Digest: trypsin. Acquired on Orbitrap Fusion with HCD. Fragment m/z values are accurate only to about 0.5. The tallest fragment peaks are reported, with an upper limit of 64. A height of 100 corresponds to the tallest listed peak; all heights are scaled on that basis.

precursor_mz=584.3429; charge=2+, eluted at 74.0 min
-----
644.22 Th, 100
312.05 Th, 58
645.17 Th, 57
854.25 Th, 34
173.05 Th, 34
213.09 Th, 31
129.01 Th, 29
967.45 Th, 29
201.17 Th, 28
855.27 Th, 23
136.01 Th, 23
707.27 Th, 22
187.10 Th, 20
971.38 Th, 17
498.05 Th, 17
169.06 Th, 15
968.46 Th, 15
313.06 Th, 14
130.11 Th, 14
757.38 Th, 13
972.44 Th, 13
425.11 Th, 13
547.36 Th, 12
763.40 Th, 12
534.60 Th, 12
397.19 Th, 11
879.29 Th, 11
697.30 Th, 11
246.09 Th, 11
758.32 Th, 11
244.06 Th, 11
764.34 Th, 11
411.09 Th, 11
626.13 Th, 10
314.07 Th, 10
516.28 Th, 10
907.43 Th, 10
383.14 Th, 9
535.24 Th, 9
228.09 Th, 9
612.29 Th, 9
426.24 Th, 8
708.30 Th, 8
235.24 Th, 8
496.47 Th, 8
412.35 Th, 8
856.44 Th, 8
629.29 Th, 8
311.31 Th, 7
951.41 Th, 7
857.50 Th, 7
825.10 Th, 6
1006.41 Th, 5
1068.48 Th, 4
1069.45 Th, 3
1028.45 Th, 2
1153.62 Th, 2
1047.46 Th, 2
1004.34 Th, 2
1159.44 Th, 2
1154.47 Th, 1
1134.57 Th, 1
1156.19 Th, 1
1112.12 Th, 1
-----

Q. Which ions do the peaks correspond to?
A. 129.01: y1-H2O | 169.06: a2 | 228.09: y2-H2O | 246.09: y2 | 312.05: b3 | 383.14: a4 | 411.09: b4 | 547.36: y5 | 644.22: y6 | 757.38: y7 | 971.38: y9 | 972.44: y9 isotope | 1068.48: y10 | 1069.45: y10 isotope

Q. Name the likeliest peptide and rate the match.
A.
1) VPDVIPPGFVK	confident